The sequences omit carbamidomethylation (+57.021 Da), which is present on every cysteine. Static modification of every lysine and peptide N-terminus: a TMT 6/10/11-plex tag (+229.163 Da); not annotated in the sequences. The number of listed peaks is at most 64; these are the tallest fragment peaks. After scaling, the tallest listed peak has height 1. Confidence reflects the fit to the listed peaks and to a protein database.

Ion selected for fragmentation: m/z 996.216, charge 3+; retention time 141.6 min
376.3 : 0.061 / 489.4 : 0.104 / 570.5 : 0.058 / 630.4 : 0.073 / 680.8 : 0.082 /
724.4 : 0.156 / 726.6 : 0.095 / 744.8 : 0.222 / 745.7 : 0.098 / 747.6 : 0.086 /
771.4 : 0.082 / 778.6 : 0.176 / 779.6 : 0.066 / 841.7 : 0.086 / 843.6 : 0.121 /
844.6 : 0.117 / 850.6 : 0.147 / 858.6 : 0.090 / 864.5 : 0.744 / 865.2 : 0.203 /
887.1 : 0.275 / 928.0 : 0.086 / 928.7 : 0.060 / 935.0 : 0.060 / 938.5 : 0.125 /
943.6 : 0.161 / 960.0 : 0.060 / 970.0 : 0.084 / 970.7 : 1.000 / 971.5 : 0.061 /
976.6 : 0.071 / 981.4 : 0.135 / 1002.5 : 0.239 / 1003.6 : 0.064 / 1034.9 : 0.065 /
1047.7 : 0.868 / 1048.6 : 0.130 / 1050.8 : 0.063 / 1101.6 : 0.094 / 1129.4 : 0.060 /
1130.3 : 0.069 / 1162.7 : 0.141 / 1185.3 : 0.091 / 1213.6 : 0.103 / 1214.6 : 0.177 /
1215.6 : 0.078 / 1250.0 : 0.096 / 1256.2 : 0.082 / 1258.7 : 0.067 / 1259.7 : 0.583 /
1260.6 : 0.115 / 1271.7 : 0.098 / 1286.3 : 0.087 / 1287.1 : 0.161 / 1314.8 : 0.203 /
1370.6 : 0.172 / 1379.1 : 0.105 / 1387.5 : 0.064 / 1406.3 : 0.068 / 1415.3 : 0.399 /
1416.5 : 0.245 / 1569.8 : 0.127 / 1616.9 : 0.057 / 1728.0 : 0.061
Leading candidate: ETTYYDVLGVKPN[Deamidated]ATQEELK
Match confidence: fairly high
Modifications: deamidation on N13
Elemental formula: C126[13C]12H219N26[15N]3O43
Explained intensity: 59%
Backbone bonds with an ion: 16 of 19
Protein match: DnaJ homolog subfamily A member 1 (DNAJA1, P31689)
Position in protein: 4-23
Protein's organism: Homo sapiens
Order taken from the database: T15-E17
What each peak is:
376.3 : 0.061 (y1) / 489.4 : 0.104 (y2) / 570.5 : 0.058 (?) / 630.4 : 0.073 (y9++) / 680.8 : 0.082 (?) /
724.4 : 0.156 (b4) / 726.6 : 0.095 (?) / 744.8 : 0.222 (?) / 745.7 : 0.098 (?) / 747.6 : 0.086 (?) /
771.4 : 0.082 (?) / 778.6 : 0.176 (?) / 779.6 : 0.066 (?) / 841.7 : 0.086 (?) / 843.6 : 0.121 (?) /
844.6 : 0.117 (?) / 850.6 : 0.147 (?) / 858.6 : 0.090 (y11++) / 864.5 : 0.744 (b11++) / 865.2 : 0.203 (?) /
887.1 : 0.275 (y12++) / 928.0 : 0.086 (?) / 928.7 : 0.060 (?) / 935.0 : 0.060 (?) / 938.5 : 0.125 (?) /
943.6 : 0.161 (y13++) / 960.0 : 0.060 (?) / 970.0 : 0.084 (?) / 970.7 : 1.000 (b13++) / 971.5 : 0.061 (?) /
976.6 : 0.071 (y6) / 981.4 : 0.135 (?) / 1002.5 : 0.239 (b6) / 1003.6 : 0.064 (b6 isotope) / 1034.9 : 0.065 (?) /
1047.7 : 0.868 (y7) / 1048.6 : 0.130 (y7 isotope) / 1050.8 : 0.063 (y15++) / 1101.6 : 0.094 (b7) / 1129.4 : 0.060 (?) /
1130.3 : 0.069 (?) / 1162.7 : 0.141 (y8) / 1185.3 : 0.091 (b17++) / 1213.6 : 0.103 (y17++) / 1214.6 : 0.177 (b8) /
1215.6 : 0.078 (b8 isotope) / 1250.0 : 0.096 (b18++) / 1256.2 : 0.082 (?) / 1258.7 : 0.067 (?) / 1259.7 : 0.583 (y9) /
1260.6 : 0.115 (y9 isotope) / 1271.7 : 0.098 (b9) / 1286.3 : 0.087 (?) / 1287.1 : 0.161 (?) / 1314.8 : 0.203 (y19++) /
1370.6 : 0.172 (?) / 1379.1 : 0.105 (?) / 1387.5 : 0.064 (?) / 1406.3 : 0.068 (?) / 1415.3 : 0.399 (?) /
1416.5 : 0.245 (?) / 1569.8 : 0.127 (?) / 1616.9 : 0.057 (y10) / 1728.0 : 0.061 (b11)

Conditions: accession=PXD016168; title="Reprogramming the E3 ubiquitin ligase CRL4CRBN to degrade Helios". This one is from Homo sapiens. For digestion, trypsin was used. Fragment spectra were generated by CID and measured on Orbitrap Fusion Lumos. Fragment masses are of low resolution, good to about 0.5 m/z.